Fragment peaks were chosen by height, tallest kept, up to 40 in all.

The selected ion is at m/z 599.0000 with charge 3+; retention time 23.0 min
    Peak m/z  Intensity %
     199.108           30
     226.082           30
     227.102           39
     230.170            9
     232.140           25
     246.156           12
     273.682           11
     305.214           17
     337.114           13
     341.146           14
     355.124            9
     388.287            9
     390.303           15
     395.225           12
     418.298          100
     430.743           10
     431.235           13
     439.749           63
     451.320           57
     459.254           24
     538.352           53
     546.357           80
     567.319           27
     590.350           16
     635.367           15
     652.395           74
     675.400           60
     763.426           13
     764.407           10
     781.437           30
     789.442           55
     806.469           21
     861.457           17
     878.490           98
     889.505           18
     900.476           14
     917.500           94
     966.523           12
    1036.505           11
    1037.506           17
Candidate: (+304.21)-IQENQPENSK(+304.21) [99%]
Modifications: a TMTpro tag on the N-terminus and a TMTpro tag on K10; Cleavages seen: 9 of 9; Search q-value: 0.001; From protein: Dystonin (Dst, Q91ZU6); Position in protein: 1315-1324; Taxon: Mus musculus; Neutral mass: 1793.978 Da
Ions assigned: 451.320 is y1 | 538.352 is y2 | 652.395 is y3 | 781.437 is y4 | 878.490 is y5 | 439.749 is y5^2+ | 418.298 is b1 | 546.357 is b2 | 675.400 is b3 | 789.442 is b4 | 917.500 is b5 | 635.367 is y3-NH3 | 763.426 is y4-H2O | 764.407 is y4-NH3 | 861.457 is y5-NH3 | 430.743 is y5-H2O^2+ | 431.235 is y5-NH3^2+ | 900.476 is b5-NH3 | 390.303 is a1 | 889.505 is a5 | 199.108 is internal PE-CO | 227.102 is internal PE | 341.146 is internal PEN | 305.214 is intact tag

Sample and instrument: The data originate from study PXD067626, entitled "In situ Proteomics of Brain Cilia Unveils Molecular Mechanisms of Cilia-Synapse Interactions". Sample organism: Mus musculus. Conditions of this sample: extract: streptavidin-enriched biotinylated proteins; fraction: fraction 4. Proteolysis was carried out with trypsin. Fragmentation mode: HCD.